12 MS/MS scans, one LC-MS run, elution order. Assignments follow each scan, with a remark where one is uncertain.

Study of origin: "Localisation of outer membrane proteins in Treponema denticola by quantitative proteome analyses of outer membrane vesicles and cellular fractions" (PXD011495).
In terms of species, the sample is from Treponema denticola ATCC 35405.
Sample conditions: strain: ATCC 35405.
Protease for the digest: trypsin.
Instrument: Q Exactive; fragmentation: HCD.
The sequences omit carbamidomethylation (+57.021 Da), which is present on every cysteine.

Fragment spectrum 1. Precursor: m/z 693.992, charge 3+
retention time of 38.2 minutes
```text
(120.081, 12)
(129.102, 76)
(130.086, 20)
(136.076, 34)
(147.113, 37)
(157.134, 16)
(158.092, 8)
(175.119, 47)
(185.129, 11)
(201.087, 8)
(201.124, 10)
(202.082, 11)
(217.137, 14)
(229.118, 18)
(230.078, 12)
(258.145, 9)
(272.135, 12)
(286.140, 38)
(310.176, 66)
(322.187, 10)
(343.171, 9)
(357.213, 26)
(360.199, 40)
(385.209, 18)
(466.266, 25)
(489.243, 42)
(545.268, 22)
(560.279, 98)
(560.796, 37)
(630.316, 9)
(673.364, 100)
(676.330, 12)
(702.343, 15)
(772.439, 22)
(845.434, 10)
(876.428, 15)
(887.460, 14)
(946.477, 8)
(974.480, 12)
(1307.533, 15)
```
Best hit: KSGSINDSSSNDDVLAEANR at M+1
Match confidence: good, 90%
Alternative assignments: none found
Monoisotopic mass: 2077.9512 Da
Annotation:
157.134 internal LA-CO
158.092 y1-NH3
175.119 y1
185.129 internal LA
201.087 internal AE
201.124 internal SI
202.082 internal SN
230.078 internal ND
258.145 internal GSI
272.135 y2-NH3
343.171 y3-NH3
360.199 y3
385.209 internal LAEA
489.243 y4
560.279 y5
673.364 y6
702.343 b7
772.439 y7
887.460 y8
1307.533 b13

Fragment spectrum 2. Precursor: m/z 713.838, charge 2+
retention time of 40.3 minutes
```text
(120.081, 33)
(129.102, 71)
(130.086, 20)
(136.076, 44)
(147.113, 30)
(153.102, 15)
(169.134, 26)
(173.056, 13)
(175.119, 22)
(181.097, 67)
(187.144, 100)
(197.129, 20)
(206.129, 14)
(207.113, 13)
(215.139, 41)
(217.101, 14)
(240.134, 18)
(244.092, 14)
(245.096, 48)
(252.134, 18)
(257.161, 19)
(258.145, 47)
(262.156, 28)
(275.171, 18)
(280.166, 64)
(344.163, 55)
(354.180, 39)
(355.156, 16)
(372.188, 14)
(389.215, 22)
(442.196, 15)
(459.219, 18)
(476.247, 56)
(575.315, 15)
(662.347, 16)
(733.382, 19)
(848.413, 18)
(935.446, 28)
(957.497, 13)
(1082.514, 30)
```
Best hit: M(ox)PVFSDASVSNQK at M+1
Match confidence: firm, 98%
Alternative assignments: none found
Monoisotopic mass: 1424.6606 Da
Annotation:
120.081 immonium F
129.102 y1-H2O
130.086 y1-NH3
147.113 y1
169.134 internal PV-CO
181.097 b2-CH4SO
197.129 internal PV
217.101 a2
245.096 b2
257.161 y2-H2O
258.145 y2-NH3
275.171 y2
280.166 b3-CH4SO
344.163 b3
372.188 y3-NH3
389.215 y3
459.219 y4-NH3
476.247 y4
575.315 y5
662.347 y6
733.382 y7
848.413 y8
935.446 y9
1082.514 y10

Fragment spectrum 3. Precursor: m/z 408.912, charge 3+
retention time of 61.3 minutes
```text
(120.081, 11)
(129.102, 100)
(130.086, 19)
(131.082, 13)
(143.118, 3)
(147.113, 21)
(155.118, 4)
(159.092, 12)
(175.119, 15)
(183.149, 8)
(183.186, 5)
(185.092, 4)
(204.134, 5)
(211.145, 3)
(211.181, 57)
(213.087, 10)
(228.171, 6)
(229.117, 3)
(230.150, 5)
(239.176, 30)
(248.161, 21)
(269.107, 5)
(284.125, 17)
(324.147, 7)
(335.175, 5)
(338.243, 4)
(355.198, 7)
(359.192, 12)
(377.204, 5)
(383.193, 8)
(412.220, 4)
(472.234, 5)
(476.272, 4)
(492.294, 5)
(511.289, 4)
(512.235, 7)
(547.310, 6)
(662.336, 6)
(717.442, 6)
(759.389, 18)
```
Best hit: (+26)-VLVKPDAVETK
Match confidence: good, 85%
Alternative assignments: none found
Monoisotopic mass: 1223.7125 Da
Annotation:
129.102 y1-H2O
130.086 y1-NH3
147.113 y1
185.092 internal PD-CO
211.181 a2
213.087 internal PD
228.171 internal VK
229.117 internal VE
230.150 y2-H2O
239.176 b2
248.161 y2
284.125 internal PDA
338.243 b3
359.192 y3-H2O
377.204 y3
383.193 internal PDAV
412.220 internal KPDA
476.272 y4
512.235 internal PDAVE
547.310 y5
662.336 y6
759.389 y7

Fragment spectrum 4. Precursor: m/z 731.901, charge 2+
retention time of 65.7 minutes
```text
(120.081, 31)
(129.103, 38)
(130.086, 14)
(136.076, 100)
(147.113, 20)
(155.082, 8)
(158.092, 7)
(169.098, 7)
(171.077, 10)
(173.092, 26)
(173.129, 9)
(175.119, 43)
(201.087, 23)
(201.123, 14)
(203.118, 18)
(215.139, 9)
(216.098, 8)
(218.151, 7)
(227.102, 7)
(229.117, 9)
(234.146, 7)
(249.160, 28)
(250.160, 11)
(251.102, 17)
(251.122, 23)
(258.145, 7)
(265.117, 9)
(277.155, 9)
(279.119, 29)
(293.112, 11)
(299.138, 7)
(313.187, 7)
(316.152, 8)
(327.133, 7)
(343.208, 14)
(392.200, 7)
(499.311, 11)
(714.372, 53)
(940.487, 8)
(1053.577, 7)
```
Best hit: FMILTIEDRPAR at M+1
Match confidence: good, 90%
Alternative assignments: none found
Monoisotopic mass: 1460.7810 Da
Annotation:
120.081 immonium F
158.092 y1-NH3
175.119 y1
251.122 a2
279.119 b2
343.208 y3
392.200 b3
499.311 y4
940.487 y8-NH3
1053.577 y9-NH3

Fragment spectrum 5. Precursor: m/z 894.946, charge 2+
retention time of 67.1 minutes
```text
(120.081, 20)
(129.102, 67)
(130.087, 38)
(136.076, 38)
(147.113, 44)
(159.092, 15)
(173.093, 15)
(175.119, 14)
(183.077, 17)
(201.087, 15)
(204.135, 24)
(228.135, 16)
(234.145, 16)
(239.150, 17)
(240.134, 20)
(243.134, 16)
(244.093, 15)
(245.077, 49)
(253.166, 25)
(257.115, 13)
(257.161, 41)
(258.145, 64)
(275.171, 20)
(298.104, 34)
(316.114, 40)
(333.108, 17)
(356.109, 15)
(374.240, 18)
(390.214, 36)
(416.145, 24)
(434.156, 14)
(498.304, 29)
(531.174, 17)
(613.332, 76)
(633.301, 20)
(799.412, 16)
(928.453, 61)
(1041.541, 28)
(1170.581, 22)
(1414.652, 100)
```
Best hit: IRIDDWELEEDVQK at M+1
Match confidence: firm, 99%
Alternative assignments: none found
Monoisotopic mass: 1786.8737 Da
Annotation:
129.102 y1-H2O
130.087 y1-NH3
147.113 y1
159.092 immonium W
228.135 internal VQ
243.134 internal EL
245.077 internal ED
253.166 b2-NH3
257.161 y2-H2O
258.145 y2-NH3
275.171 y2
374.240 y3
498.304 b4
613.332 b5
799.412 b6
928.453 b7
1041.541 b8
1170.581 b9
1414.652 b11

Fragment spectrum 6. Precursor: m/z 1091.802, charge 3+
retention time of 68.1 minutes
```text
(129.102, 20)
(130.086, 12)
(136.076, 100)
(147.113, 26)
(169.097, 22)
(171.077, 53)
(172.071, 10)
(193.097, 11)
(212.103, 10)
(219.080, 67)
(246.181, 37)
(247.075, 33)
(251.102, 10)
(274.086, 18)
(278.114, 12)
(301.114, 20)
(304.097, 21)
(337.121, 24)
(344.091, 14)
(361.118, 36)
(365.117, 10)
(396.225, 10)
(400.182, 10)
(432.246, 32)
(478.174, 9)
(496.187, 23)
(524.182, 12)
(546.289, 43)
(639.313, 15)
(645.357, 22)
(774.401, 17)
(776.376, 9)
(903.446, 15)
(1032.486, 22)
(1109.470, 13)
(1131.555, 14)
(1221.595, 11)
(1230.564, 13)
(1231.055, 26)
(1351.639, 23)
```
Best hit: DMGGYSSNPAINQDHSMDGYVEEEVNGEVK at M+2
Match confidence: good, 95%
Alternative assignments: none found
Monoisotopic mass: 3270.3718 Da
Annotation:
129.102 y1-H2O
130.086 y1-NH3
136.076 immonium Y
147.113 y1
169.097 internal PA
172.071 internal NG
212.103 internal NP
219.080 a2
246.181 y2
247.075 b2
251.102 internal YS
278.114 internal GGY
301.114 internal NGE
304.097 b3
361.118 b4
396.225 internal NPAI
400.182 internal EVNG
432.246 y4
496.187 a5
524.182 b5
546.289 y5
639.313 internal PAINQD
645.357 y6
774.401 y7
903.446 y8
1032.486 y9
1131.555 y10
1230.564 y22(2+)
1231.055 y22(2+) 13C
1351.639 y12

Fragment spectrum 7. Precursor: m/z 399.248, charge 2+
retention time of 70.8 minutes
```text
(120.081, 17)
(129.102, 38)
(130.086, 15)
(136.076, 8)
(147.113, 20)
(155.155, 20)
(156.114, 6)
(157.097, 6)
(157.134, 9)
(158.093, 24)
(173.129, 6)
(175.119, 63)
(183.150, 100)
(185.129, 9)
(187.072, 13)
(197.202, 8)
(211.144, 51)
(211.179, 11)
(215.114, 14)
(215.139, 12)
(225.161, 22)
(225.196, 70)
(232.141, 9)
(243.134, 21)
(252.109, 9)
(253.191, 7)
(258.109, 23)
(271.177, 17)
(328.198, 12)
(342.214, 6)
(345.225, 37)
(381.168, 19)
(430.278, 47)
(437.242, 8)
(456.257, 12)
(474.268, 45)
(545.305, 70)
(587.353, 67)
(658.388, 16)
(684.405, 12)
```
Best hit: (+26)-IALEIGR
Match confidence: good, 90%
Alternative assignments: none found
Monoisotopic mass: 796.4807 Da
Annotation:
157.134 internal AL-CO
158.093 y1-NH3
175.119 y1
183.150 a2
185.129 internal AL
211.144 b2
215.114 y2-NH3
215.139 internal LE-CO
232.141 y2
243.134 internal LE
328.198 y3-NH3
345.225 y3
456.257 y4-H2O
474.268 y4
587.353 y5
658.388 y6

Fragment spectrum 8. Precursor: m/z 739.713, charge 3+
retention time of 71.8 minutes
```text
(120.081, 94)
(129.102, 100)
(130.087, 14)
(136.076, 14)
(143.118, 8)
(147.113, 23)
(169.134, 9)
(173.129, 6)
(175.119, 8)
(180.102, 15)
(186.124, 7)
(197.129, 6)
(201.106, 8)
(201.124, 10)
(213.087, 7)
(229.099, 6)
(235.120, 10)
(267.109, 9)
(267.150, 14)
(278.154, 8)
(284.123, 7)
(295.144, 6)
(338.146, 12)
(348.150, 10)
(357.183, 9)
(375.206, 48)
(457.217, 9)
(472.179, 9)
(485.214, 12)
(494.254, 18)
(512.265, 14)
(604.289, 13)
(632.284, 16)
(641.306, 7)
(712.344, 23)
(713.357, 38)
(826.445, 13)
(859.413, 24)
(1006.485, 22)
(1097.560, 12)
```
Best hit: LKGGQNDIVDGIFFAEHPMK at M+1
Match confidence: firm, 99%
Alternative assignments: none found
Monoisotopic mass: 2215.1096 Da
Annotation:
120.081 immonium F
129.102 y1-H2O
130.087 y1-NH3
147.113 y1
186.124 internal KG
201.106 internal PM-CO
229.099 internal PM
235.120 internal HP
267.109 internal EH
267.150 internal FF-CO
278.154 y2
295.144 internal FF
338.146 internal AEH
357.183 b7(2+)
375.206 y3
485.214 internal FAEH
494.254 y4-H2O
512.265 y4
641.306 y5
712.344 y6
713.357 b7
826.445 b8
859.413 y7
1006.485 y8
1097.560 b11

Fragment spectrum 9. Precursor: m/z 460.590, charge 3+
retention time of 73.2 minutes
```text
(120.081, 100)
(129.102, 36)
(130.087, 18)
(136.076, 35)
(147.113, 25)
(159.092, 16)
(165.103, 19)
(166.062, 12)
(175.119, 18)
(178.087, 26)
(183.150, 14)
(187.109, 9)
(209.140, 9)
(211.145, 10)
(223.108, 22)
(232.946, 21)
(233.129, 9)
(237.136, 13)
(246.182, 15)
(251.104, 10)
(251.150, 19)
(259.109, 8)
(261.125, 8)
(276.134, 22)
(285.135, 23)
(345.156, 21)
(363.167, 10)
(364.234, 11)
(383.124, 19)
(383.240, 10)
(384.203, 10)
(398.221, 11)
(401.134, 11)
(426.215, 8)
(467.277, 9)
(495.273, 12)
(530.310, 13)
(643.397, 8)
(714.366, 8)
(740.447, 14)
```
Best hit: FQSYIPLFHVK at M+1
Match confidence: firm, 99%
Alternative assignments: none found
Monoisotopic mass: 1377.7445 Da
Annotation:
120.081 immonium F
129.102 y1-H2O
130.087 y1-NH3
136.076 immonium Y
147.113 y1
183.150 internal IP-CO
209.140 internal HV-CO
211.145 internal IP
223.108 internal SY-CO
237.136 internal HV
246.182 y2
251.104 internal SY
259.109 b2-NH3
276.134 b2
285.135 internal FH
345.156 b3-H2O
363.167 b3
383.240 y3
384.203 internal FHV
398.221 internal LFH
495.273 internal PLFH
530.310 y4
643.397 y5
740.447 y6

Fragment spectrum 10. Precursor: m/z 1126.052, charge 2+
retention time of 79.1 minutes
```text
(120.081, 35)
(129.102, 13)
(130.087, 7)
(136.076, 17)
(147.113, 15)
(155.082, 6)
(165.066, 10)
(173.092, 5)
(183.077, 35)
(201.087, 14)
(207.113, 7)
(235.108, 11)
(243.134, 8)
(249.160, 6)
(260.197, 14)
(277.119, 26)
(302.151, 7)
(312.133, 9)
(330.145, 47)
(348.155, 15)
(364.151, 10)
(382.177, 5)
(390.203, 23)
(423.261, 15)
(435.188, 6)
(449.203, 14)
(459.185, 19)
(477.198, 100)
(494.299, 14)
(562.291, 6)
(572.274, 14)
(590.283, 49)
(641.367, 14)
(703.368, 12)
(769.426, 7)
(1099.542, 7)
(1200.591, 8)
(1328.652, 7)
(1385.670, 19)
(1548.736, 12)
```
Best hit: (ac)-ASFELLYGGATSNEQFAYLK
Match confidence: good, 85%
Alternative assignments: none found
Monoisotopic mass: 2250.0845 Da
Annotation:
120.081 immonium F
129.102 y1-H2O
130.087 y1-NH3
136.076 immonium Y
147.113 y1
173.092 a2
183.077 b2-H2O
201.087 b2
207.113 internal SF-CO
235.108 internal SF
243.134 internal EL
260.197 y2
277.119 internal FE
330.145 b3-H2O
348.155 b3
364.151 internal SFE
382.177 internal FAY
390.203 internal FEL
423.261 y3
449.203 a4
459.185 b4-H2O
477.198 b4
494.299 y4
562.291 a5
572.274 b5-H2O
590.283 b5
641.367 y5
703.368 b6
769.426 y6
1099.542 y9
1200.591 y10
1328.652 y12
1385.670 y13
1548.736 y14

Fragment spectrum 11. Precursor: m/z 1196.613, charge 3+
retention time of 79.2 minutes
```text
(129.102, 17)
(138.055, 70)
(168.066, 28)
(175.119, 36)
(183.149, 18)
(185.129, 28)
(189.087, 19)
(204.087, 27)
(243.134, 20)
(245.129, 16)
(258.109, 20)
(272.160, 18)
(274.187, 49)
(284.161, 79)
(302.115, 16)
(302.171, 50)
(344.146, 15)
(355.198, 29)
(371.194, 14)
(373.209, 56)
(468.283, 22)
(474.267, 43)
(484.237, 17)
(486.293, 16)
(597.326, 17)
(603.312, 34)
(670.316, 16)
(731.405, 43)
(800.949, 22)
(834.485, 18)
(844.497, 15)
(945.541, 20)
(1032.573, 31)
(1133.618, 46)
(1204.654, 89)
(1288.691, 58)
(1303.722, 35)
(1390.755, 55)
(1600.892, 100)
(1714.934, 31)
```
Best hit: TSLALEQWDVELNSSAQNPLSVATSTIKEAEVR at M+1
Match confidence: fair, 70%
Alternative assignments: TSLALEQWDVELN(deam)SSAQNPLSVATSTIKEAEVR - speculative, 20%; TSLALEQ(deam)WDVELNSSAQNPLSVATSTIKEAEVR - speculative, 5%
Annotation for the leading candidate:
175.119 y1
185.129 internal LA
189.087 b2
243.134 internal LE
258.109 internal EQ
272.160 internal SLA
274.187 y2
284.161 b3-H2O
302.115 internal WD
302.171 b3
344.146 internal DVE
355.198 b4-H2O
371.194 internal LEQ
373.209 b4
468.283 b5-H2O
474.267 y4
486.293 b5
597.326 b6-H2O
603.312 y5
731.405 y6
800.949 y15(2+)
844.497 y7
945.541 y8
1032.573 y9
1133.618 y10
1204.654 y11
1303.722 y12
1390.755 y13
1600.892 y15
1714.934 y16

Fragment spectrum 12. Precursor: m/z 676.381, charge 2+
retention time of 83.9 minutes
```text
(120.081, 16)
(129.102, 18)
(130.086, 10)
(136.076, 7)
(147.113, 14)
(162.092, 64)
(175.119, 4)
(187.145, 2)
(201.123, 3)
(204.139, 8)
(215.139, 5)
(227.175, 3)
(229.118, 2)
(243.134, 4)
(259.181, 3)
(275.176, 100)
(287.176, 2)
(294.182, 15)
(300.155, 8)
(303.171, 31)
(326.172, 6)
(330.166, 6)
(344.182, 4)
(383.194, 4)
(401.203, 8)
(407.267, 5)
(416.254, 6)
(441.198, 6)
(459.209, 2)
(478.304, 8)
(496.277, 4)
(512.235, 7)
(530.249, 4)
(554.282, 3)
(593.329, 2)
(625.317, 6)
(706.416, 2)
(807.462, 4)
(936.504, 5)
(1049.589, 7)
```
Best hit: (+26)-LYLETLDAIFK
Match confidence: good, 85%
Alternative assignments: none found
Monoisotopic mass: 1350.7435 Da
Annotation:
120.081 immonium F
129.102 y1-H2O
130.086 y1-NH3
136.076 immonium Y
147.113 y1
187.145 internal TL-CO
201.123 internal LD-CO
215.139 internal TL
229.118 internal LD
243.134 internal LE
275.176 a2
294.182 y2
300.155 internal LDA
303.171 b2
326.172 internal LET-H2O
330.166 internal TLD
344.182 internal LET
401.203 internal TLDA
407.267 y3
416.254 b3
459.209 internal ETLD
478.304 y4
593.329 y5
706.416 y6
807.462 y7
936.504 y8
1049.589 y9